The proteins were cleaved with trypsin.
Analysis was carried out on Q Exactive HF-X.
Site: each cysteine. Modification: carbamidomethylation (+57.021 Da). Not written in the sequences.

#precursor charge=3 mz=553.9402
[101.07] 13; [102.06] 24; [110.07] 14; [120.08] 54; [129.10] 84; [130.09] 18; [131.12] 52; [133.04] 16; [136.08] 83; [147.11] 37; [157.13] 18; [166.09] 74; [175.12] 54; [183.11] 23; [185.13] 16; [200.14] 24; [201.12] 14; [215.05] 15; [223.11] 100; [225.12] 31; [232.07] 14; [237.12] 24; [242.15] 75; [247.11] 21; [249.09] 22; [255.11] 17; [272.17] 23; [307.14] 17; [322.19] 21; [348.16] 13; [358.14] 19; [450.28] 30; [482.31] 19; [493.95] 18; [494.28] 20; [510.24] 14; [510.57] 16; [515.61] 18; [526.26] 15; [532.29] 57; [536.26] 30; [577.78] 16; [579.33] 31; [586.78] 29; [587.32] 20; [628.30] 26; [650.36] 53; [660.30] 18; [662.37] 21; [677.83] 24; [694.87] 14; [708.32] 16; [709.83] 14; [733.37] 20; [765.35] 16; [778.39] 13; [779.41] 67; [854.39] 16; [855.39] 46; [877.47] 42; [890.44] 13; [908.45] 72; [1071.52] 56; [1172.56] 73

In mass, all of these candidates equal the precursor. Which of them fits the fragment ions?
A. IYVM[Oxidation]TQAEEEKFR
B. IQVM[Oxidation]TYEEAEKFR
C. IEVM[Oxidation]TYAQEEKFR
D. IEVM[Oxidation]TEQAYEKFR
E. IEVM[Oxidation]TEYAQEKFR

The answer is B, IQVM[Oxidation]TYEEAEKFR.

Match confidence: 99%
Fragment ions:
m/z 101.07: imm. Q
m/z 102.06: imm. E
m/z 120.08: imm. F
m/z 136.08: imm. Y
m/z 175.12: y1
m/z 225.12: b2-NH3
m/z 242.15: b2
m/z 247.11: VM[Oxidation] internal
m/z 249.09: M[Oxidation]T internal
m/z 322.19: y2
m/z 348.16: VM[Oxidation]T internal
m/z 450.28: y3
m/z 536.26: y8 2+
m/z 577.78: y9-H2O 2+
m/z 579.33: y4
m/z 586.78: y9 2+
m/z 628.30: y10-CH4SO 2+
m/z 650.36: y5
m/z 660.30: y10 2+
m/z 677.83: y11-CH4SO 2+
m/z 709.83: y11 2+
m/z 765.35: y12-NH3 2+
m/z 779.41: y6
m/z 890.44: y7-H2O
m/z 908.45: y7
m/z 1071.52: y8
m/z 1172.56: y9